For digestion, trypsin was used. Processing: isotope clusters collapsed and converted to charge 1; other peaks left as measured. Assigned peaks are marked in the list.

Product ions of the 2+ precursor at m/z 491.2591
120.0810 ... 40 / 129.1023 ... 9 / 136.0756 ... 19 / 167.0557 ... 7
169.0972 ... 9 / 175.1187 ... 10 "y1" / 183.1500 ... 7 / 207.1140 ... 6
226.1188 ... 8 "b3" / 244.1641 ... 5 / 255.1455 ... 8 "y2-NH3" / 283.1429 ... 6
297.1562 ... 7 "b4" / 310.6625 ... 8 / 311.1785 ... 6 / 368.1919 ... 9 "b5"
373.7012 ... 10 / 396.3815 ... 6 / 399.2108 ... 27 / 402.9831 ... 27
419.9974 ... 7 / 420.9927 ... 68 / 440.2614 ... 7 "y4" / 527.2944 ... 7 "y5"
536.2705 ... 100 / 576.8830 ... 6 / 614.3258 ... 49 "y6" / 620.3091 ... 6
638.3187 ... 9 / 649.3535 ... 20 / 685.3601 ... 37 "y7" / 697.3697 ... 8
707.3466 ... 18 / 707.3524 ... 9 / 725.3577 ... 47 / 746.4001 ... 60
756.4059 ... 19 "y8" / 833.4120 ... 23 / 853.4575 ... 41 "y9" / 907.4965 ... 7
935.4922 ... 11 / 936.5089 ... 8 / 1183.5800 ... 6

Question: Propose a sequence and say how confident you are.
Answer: AGPAASSPAPR
P(correct): 99%

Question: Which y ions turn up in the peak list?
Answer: y1, y4, y5, y6, y7, y8 and y9.

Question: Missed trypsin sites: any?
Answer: It has none.